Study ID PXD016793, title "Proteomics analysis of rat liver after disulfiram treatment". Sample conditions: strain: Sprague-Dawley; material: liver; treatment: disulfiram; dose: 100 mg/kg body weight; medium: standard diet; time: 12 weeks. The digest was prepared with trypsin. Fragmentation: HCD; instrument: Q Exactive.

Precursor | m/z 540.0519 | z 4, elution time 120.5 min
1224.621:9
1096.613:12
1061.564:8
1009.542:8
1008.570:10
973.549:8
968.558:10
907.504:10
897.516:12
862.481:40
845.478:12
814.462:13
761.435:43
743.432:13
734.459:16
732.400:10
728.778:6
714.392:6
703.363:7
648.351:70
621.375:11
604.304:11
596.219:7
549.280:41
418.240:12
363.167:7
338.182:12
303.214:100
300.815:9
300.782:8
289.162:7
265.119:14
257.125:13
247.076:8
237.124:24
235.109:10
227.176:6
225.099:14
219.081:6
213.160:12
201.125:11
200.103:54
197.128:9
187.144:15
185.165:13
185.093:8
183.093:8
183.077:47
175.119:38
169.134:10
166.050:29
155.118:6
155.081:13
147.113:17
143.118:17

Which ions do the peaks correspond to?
{"175.119": "y1+ +R", "303.214": "y2+ +K", "418.240": "y3+ +D", "549.280": "y4+ +M", "648.351": "y5+ +V", "761.435": "y6+ +L", "862.481": "y7+ +T", "200.103": "b2+ +AQ", "257.125": "b3+ +G", "1096.613": "b10+", "183.077": "b2-NH3+", "185.165": "internal-LV-CO", "201.125": "internal-IS", "213.160": "internal-LV", "219.081": "internal-MD-CO", "225.099": "internal-SH", "227.176": "internal-LI", "235.109": "internal-YA", "247.076": "internal-MD", "338.182": "internal-ISH", "363.167": "internal-YAQ"}

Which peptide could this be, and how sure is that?
AQGLISHIIYAQTLVMDKR (confidence 0.99)

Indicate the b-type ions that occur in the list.
b2, b3 and b10.